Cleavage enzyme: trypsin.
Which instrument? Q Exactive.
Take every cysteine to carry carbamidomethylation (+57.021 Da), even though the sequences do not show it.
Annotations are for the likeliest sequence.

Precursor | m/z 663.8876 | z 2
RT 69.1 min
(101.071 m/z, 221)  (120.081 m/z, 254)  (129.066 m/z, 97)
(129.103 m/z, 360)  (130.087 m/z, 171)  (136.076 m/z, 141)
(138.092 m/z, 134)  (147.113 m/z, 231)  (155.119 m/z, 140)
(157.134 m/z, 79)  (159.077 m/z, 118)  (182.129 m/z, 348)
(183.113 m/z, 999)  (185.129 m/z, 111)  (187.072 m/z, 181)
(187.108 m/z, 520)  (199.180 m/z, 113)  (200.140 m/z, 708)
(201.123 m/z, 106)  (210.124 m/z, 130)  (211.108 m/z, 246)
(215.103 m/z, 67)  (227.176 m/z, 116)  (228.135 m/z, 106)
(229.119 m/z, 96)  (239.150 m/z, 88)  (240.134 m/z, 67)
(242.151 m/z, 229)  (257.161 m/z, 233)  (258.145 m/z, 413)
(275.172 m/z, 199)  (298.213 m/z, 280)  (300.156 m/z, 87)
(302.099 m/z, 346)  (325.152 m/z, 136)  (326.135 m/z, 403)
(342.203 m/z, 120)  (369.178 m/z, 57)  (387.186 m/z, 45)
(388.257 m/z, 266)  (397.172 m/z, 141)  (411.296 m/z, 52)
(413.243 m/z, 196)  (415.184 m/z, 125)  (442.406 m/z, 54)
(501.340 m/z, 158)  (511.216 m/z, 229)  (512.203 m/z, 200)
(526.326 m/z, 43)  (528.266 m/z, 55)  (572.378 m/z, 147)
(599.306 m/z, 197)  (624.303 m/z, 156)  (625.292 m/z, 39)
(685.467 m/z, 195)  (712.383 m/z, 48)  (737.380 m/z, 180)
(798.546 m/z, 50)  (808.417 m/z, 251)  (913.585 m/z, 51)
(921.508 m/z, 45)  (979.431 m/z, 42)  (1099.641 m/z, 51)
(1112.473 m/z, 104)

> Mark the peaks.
[(200.140, "a2"), (187.108, "int. VD-CO"), (258.145, "y2-NH3"), (326.135, "b3-NH3"), (129.103, "y1-H2O"), (302.099, "int. DAD"), (298.213, "int. ILA"), (388.257, "y3"), (808.417, "b8-H2O"), (211.108, "b2-NH3"), (257.161, "y2-H2O"), (147.113, "y1"), (511.216, "b5-H2O"), (242.151, "int. LQ"), (101.071, "a1"), (512.203, "b5-NH3"), (275.172, "y2"), (413.243, "int. ADIL"), (685.467, "y6"), (187.072, "int. DA"), (737.380, "b7-H2O"), (130.087, "y1-NH3"), (501.340, "y4"), (624.303, "b6-H2O"), (572.378, "y5"), (397.172, "b4-NH3"), (325.152, "b3-H2O"), (210.124, "b2-H2O"), (415.184, "int. DADI"), (342.203, "int. DIL"), (159.077, "int. DA-CO"), (227.176, "int. IL"), (199.180, "int. IL-CO"), (185.129, "int. LA"), (201.123, "int. DI-CO"), (228.135, "b2"), (229.119, "int. DI"), (300.156, "int. ADI"), (157.134, "int. LA-CO"), (215.103, "int. VD"), (411.296, "int. ILAL"), (1099.641, "y10"), (798.546, "y7"), (921.508, "b9-H2O"), (625.292, "b6-NH3")]

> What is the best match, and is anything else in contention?
QVDADILALLQK
Confidence: high

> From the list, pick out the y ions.
y1, y2, y3, y4, y5, y6, y7 and y10.

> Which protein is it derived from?
Glucose-6-phosphate isomerase (pgi, A0A0B7H033, Treponema phagedenis), residues 54 to 65.

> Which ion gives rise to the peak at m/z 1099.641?
The signal at m/z 1099.641 corresponds to y10, namely the last 10 residues (DADILALLQK), charge 1+.